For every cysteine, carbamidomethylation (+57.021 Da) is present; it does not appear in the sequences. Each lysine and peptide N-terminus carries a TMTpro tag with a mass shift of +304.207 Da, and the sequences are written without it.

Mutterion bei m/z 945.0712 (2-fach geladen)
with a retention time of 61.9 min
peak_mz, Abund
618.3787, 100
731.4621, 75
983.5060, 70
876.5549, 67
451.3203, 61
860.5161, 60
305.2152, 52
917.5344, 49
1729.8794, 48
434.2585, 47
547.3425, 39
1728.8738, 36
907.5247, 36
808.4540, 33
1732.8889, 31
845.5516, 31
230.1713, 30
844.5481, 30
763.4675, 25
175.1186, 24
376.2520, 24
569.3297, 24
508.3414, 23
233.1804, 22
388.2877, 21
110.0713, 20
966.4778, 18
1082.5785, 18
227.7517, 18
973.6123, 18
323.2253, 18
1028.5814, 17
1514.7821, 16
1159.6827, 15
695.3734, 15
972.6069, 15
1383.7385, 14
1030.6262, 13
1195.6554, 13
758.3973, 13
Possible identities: {"ELAIIQGPPGTGK": 0.99}
Elemental formula: C73[13C]14H147N17[15N]4O24 | Monoisotopic mass: 1888.1279 Da | Precursor error: -0.0 ppm | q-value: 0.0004 | Organism: Homo sapiens | Residues whose order the peaks leave open: P9-T11
Peak identities:
m/z 305.22: intact tag
m/z 434.26: b1
m/z 451.32: y1
m/z 508.34: y2
m/z 547.34: b2
m/z 618.38: b3
m/z 731.46: b4
m/z 763.47: y5
m/z 844.55: b5
m/z 845.55: b5 13C
m/z 860.52: y6
m/z 917.53: y7
m/z 972.61: b6

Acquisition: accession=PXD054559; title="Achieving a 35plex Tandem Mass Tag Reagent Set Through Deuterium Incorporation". Organism: Homo sapiens. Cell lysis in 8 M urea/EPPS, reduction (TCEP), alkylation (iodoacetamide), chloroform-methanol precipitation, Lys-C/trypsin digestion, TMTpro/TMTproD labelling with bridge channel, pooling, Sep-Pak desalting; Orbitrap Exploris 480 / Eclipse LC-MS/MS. Conditions of this sample: material: cells. Proteins were subjected to digestion with trypsin. Method used for fragmentation: HCD.